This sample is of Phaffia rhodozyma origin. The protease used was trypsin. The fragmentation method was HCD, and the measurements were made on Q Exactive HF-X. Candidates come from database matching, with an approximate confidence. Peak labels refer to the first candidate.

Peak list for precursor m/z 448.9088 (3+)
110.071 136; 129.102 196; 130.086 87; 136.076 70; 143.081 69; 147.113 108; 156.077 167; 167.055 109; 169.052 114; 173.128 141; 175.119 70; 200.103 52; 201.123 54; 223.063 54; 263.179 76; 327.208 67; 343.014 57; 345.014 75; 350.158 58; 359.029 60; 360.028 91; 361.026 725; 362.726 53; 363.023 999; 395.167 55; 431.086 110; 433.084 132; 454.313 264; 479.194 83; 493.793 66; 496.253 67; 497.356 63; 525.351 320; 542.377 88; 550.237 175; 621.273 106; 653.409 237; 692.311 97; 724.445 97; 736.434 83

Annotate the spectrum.
110.07 (H immonium) | 156.08 (y(1)) | 263.18 (b(5)^2) | 327.21 (b(6)^2) | 350.16 (y(3)) | 362.73 (b(7)^2) | 395.17 (int. AEGH) | 454.31 (b(4)) | 497.36 (a(5)) | 525.35 (b(5)) | 550.24 (y(5)) | 621.27 (y(6)) | 653.41 (b(6)) | 692.31 (y(7)) | 724.45 (b(7))

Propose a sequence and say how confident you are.
1. RILAAQAAAEGHH (confidence 99%)

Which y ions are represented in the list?
y1, y3, y5, y6 and y7.

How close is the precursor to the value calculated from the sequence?
That is an error of -0.9 ppm, since the calculated m/z is 448.9092.

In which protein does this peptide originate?
ATPase, F0 complex, subunit J (A0A0F7SMS7), residues 64 to 76.